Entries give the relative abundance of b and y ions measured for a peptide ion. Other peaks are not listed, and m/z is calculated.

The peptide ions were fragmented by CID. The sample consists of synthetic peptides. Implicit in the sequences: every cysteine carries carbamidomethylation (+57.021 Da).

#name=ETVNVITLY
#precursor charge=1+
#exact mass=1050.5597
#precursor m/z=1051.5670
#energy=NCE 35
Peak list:
(295.165 1) = y2
(330.166 1) = b3
(396.213 5) = y3
(444.209 1) = b4
(509.297 11) = y4
(543.277 8) = b5
(608.365 2) = y5
(656.361 21) = b6
(722.408 10) = y6
(757.409 16) = b7
(821.477 1) = y7
(870.493 100) = b8
(922.524 1) = y8
END

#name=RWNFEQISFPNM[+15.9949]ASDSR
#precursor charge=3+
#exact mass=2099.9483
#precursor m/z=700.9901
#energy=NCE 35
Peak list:
(229.119 1) = b3++
(262.151 10) = y2
(268.127 1) = y5++
(302.653 1) = b4++
(341.645 1) = y6++
(343.188 1) = b2
(367.174 2) = b5++
(377.178 3) = y3
(431.204 5) = b6++
(447.193 62) = y8++
(457.231 2) = b3
(464.210 5) = y4
(487.746 19) = b7++
(520.727 24) = y9++
(531.262 21) = b8++
(535.247 6) = y5
(564.243 16) = y10++
(604.796 12) = b9++
(620.785 5) = y11++
(653.322 5) = b10++
(682.282 10) = y6
(710.344 1) = b11++
(733.342 3) = b5
(749.336 1) = y13++
(783.862 7) = b12++
(796.325 3) = y7
(819.380 5) = b13++
(861.400 15) = b6
(862.896 10) = b14++
(879.891 1) = y15++
(893.378 100) = y8
(920.410 7) = b15++
(963.926 2) = b16++
(972.931 1) = y16++
(974.484 11) = b7
(1040.447 15) = y9
(1061.516 16) = b8
(1127.479 14) = y10
(1208.585 21) = b9
(1240.563 2) = y11
(1305.637 1) = b10
END

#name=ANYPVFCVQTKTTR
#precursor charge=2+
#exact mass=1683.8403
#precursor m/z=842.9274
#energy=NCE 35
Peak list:
(276.167 1) = y2
(349.151 5) = b3
(377.214 7) = y3
(417.246 1) = y7++
(446.203 1) = b4
(497.261 1) = y8++
(505.309 4) = y4
(545.272 2) = b5
(570.795 11) = y9++
(606.357 9) = y5
(620.329 2) = y10++
(654.824 2) = b11++
(668.856 100) = y11++
(692.340 4) = b6
(705.348 1) = b12++
(734.416 14) = y6
(750.387 44) = y12++
(807.409 6) = y13++
(833.484 26) = y7
(852.371 1) = b7
(951.439 3) = b8
(993.515 25) = y8
(1079.498 2) = b9
(1140.583 33) = y9
(1180.546 2) = b10
(1239.651 7) = y10
(1308.641 1) = b11
(1336.704 28) = y11
(1409.688 2) = b12
(1499.767 1) = y12
(1510.736 2) = b13
END

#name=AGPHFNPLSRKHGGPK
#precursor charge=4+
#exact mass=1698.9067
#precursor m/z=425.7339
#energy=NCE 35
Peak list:
(129.066 8) = b2
(147.113 2) = y1
(151.097 1) = y3++
(182.092 1) = b4++
(208.459 1) = y6+++
(226.119 3) = b3
(244.166 3) = y2
(248.137 7) = y5++
(255.627 1) = b5++
(260.493 1) = y7+++
(289.503 1) = y8+++
(301.187 1) = y3
(312.185 6) = y6++
(312.648 6) = b6++
(327.198 4) = y9+++
(358.208 6) = y4
(359.549 43) = y10+++
(359.858 43) = b10+++
(361.174 19) = b7++
(363.178 2) = b4
(390.235 4) = y7++
(402.556 4) = b11+++
(417.716 21) = b8++
(433.751 66) = y8++
(446.586 3) = y12+++
(448.242 5) = b12+++
(461.233 2) = b9++
(467.250 3) = b13+++
(486.257 7) = b14+++
(490.293 15) = y9++
(495.267 8) = y5
(510.246 30) = b5
(518.608 20) = b15+++
(524.623 100) = y14+++
(538.820 25) = y10++
(539.283 20) = b10++
(543.630 30) = y15+++
(595.841 3) = y11++
(603.331 12) = b11++
(623.362 2) = y6
(624.289 19) = b6
(669.375 4) = y12++
(700.371 1) = b13++
(721.342 1) = b7
(737.905 3) = y13++
(777.408 1) = b15++
(779.464 1) = y7
(786.431 1) = y14++
(834.426 1) = b8
(866.495 1) = y8
(979.580 1) = y9
(1077.559 1) = b10
END

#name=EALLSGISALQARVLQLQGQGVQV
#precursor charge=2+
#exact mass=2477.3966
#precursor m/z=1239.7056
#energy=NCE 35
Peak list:
(345.213 1) = y3
(402.235 2) = y4
(427.255 3) = b4
(514.287 3) = b5
(530.293 9) = y5
(571.309 19) = b6
(587.315 33) = y6
(655.875 3) = b13++
(684.393 10) = b7
(698.407 16) = y13++
(705.409 1) = b14++
(715.373 37) = y7
(762.436 4) = y14++
(771.425 6) = b8
(825.981 17) = b16++
(828.457 50) = y8
(842.462 11) = b9
(854.497 5) = y16++
(898.013 5) = y17++
(946.552 16) = b18++
(954.555 6) = y18++
(955.546 18) = b10
(956.516 56) = y9
(975.063 16) = b19++
(983.066 7) = y19++
(1026.582 12) = y20++
(1039.092 27) = b20++
(1069.600 26) = y10
(1083.124 16) = y21++
(1083.604 24) = b11
(1139.666 12) = y22++
(1154.642 23) = b12
(1168.668 16) = y11
(1175.184 27) = y23++
(1181.166 48) = b23++
(1310.743 26) = b13
(1324.770 25) = y12
(1395.807 30) = y13
(1409.811 34) = b14
(1522.895 100) = b15
(1523.865 100) = y14
(1636.949 15) = y15
(1650.954 87) = b16
(1707.986 15) = y16
(1764.038 75) = b17
(1795.018 32) = y17
(1892.096 71) = b18
(1908.103 6) = y18
(1949.118 8) = b19
(1965.124 2) = y19
END

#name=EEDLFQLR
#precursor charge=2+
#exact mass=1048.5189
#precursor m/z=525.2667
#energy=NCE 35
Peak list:
(175.119 9) = y1
(259.092 3) = b2
(282.169 1) = y4++
(288.203 35) = y2
(338.711 1) = y5++
(374.119 1) = b3
(396.224 4) = y6++
(416.262 69) = y3
(460.745 1) = y7++
(487.203 3) = b4
(563.330 100) = y4
(634.272 3) = b5
(676.414 6) = y5
(762.330 1) = b6
(791.441 12) = y6
(875.415 2) = b7
END

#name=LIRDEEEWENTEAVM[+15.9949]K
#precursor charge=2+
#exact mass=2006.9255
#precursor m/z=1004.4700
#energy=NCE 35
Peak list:
(294.148 10) = y2
(383.277 10) = b3
(393.217 9) = y3
(464.254 25) = y4
(469.218 1) = y8++
(498.303 27) = b4
(536.259 1) = b8++
(562.258 1) = y9++
(593.296 8) = y5
(627.346 23) = b5
(657.802 4) = b10++
(691.301 1) = y11++
(694.344 14) = y6
(708.326 9) = b11++
(756.389 42) = b6
(772.847 6) = b12++
(808.365 47) = b13++
(808.387 47) = y7
(813.335 3) = y13++
(857.900 18) = b14++
(885.431 80) = b7
(891.386 10) = y14++
(931.417 10) = b15++
(937.430 16) = y8
(947.928 3) = y15++
(1071.510 44) = b8
(1123.509 36) = y9
(1200.553 73) = b9
(1252.551 19) = y10
(1314.596 36) = b10
(1381.594 14) = y11
(1415.644 17) = b11
(1510.637 12) = y12
(1544.686 77) = b12
(1615.724 46) = b13
(1625.664 6) = y13
(1714.792 100) = b14
(1781.765 1) = y14
(1861.827 8) = b15
END

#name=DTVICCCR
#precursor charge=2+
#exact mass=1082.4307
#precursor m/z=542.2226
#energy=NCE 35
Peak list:
(175.119 2) = y1
(217.082 5) = b2
(316.150 29) = b3
(328.109 2) = y4++
(335.150 5) = y2
(384.651 14) = y5++
(429.234 26) = b4
(434.185 43) = y6++
(484.709 2) = y7++
(495.180 21) = y3
(589.265 7) = b5
(655.211 100) = y4
(749.296 3) = b6
(768.295 81) = y5
(867.363 13) = y6
(909.326 3) = b7
END

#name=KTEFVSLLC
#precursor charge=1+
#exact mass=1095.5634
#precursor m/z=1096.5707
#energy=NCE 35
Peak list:
(359.193 1) = b3
(405.217 1) = y3
(492.249 1) = y4
(506.261 2) = b4
(591.317 1) = y5
(605.329 15) = b5
(692.361 6) = b6
(738.385 2) = y6
(805.445 36) = b7
(867.428 1) = y7
(918.529 100) = b8
(968.476 1) = y8
END